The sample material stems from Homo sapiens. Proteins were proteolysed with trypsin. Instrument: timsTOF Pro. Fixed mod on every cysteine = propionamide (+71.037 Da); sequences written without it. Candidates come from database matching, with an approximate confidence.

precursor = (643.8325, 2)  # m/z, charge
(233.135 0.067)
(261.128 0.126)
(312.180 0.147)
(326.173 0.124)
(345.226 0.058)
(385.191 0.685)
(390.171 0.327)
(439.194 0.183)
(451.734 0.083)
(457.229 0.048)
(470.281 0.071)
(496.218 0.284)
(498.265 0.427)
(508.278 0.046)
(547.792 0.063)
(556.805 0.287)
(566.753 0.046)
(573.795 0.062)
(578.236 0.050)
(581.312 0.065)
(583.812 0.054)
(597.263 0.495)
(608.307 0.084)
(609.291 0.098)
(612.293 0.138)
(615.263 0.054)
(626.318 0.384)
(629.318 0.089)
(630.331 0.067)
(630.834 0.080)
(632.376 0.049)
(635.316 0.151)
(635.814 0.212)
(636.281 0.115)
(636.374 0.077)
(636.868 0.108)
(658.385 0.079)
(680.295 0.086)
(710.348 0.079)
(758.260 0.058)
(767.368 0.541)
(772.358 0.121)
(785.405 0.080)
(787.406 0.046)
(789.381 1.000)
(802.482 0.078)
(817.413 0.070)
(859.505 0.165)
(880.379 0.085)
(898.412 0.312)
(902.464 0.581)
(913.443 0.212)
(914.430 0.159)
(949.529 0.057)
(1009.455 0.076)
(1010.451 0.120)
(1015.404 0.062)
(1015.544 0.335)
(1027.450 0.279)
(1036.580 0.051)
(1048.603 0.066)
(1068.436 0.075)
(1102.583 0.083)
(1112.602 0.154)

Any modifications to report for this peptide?
None to report.

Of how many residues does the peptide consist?
9 amino acid residues.

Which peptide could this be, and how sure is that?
{"CPLLYQWHR": "99%"}

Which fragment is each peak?
312.180,y2
626.318,y4
902.464,y6
451.734,y6 2+
1015.544,y7
508.278,y7 2+
1112.602,y8
556.805,y8 2+
385.191,b3
608.307,y4-H2O
609.291,y4-NH3
635.316,prec-NH3 2+
635.814,prec-NH3 2+ M+1

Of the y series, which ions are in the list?
y2, y4, y6, y7 and y8.

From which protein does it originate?
LanC-like protein 2 (LANCL2, Q9NS86), residues 248 to 256.